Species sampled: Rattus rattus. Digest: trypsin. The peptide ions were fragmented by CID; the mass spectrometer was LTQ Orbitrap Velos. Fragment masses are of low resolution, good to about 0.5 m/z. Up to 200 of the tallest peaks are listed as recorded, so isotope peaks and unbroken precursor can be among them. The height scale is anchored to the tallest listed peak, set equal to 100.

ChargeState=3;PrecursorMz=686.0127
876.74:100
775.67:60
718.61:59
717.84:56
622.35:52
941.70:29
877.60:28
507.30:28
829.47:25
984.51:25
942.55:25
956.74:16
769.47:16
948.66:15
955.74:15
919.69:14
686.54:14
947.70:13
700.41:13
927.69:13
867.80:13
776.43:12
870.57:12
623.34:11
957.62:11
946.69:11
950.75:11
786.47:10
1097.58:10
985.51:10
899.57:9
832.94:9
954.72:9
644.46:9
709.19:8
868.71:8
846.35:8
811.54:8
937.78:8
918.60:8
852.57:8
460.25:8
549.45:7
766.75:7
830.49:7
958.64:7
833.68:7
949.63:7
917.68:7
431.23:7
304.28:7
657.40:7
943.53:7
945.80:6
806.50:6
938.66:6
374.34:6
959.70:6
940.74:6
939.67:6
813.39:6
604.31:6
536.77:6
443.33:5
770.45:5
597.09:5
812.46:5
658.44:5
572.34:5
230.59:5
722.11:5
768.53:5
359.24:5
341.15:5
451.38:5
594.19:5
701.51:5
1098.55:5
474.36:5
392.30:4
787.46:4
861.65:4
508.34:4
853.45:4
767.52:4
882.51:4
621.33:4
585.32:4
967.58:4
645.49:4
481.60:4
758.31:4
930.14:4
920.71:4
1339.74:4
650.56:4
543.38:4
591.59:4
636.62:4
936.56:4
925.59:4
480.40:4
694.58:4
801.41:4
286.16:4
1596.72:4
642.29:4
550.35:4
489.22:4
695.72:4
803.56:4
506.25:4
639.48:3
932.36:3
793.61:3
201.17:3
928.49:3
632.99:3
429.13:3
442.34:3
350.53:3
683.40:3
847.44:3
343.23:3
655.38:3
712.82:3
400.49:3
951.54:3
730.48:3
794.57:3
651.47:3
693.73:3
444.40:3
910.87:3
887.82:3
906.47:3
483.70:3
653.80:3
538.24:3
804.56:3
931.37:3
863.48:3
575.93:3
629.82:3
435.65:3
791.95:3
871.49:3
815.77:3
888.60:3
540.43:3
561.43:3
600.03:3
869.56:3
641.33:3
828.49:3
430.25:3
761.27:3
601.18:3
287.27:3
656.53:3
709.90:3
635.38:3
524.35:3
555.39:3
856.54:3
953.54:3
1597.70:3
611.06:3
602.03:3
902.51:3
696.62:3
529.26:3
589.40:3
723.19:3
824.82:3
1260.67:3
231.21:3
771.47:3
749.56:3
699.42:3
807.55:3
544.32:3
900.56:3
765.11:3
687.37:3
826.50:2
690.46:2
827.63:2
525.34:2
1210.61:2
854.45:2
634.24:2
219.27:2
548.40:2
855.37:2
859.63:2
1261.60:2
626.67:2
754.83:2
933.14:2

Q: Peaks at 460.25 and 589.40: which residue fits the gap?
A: Between the peaks lies a gap of 129.15, matching glutamate (E), for which the residue mass is 129.04.

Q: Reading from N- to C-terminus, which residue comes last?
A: The residue is arginine (R).

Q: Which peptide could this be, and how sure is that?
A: (itraq8)-SDDFTNLLEQERER, probability 99%

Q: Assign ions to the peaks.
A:
304.28  y2
392.30  b1
460.25  y3
507.30  b2
508.34  b2 iso1
589.40  y4
622.35  b3
623.34  b3 iso1
644.46  y10^2+
700.41  y5-17
701.51  y5-17 iso1
717.84  y11^2+
769.47  b4
770.45  b4 iso1
775.67  y12^2+
829.47  y6-17
830.49  y6-17 iso1
832.94  y13^2+
846.35  y6
847.44  y6 iso1
870.57  b5
871.49  b5 iso1
876.74  b12^2+
941.70  b13^2+
984.51  b6
985.51  b6 iso1
1097.58  b7
1098.55  b7 iso1
1210.61  b8
1339.74  b9

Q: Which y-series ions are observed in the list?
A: y2, y3, y4, y6, y10, y11, y12 and y13.

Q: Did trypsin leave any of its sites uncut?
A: The peptide has 1, after R12.